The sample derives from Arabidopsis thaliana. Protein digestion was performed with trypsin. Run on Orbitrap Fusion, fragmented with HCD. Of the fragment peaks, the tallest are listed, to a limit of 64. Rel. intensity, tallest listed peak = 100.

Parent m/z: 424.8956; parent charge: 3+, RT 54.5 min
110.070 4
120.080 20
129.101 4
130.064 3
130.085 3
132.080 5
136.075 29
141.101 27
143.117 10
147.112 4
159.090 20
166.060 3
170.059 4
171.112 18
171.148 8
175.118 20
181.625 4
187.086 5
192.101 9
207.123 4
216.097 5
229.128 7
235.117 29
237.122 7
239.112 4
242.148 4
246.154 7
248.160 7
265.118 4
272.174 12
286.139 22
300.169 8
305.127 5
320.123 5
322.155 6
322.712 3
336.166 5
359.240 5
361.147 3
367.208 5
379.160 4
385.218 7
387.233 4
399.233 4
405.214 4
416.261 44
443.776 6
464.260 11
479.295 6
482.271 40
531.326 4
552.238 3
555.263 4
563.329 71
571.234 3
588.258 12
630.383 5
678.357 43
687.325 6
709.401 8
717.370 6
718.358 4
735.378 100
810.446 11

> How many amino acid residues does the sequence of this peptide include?
The peptide has 10 residues.

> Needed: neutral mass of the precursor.
Subtract 1.00728 from the m/z and multiply the result by 3: 1271.665 Da.

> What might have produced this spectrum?
IWYTNIPHTK
Confidence in the match: very high, 99%

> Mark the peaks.
110.07	imm. H
129.10	y1-18
130.09	y1-17
136.08	imm. Y
147.11	y1
159.09	imm. W
248.16	y2
272.17	a2
300.17	b2
336.17	internal PHT
361.15	internal YTN-18
367.21	y3-18
379.16	internal YTN
385.22	y3
464.26	y4-18
482.27	y4
709.40	y6
810.45	y7

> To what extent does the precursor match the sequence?
A theoretical m/z of 424.8960 puts the error at -1.0 ppm.

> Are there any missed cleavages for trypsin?
No, none.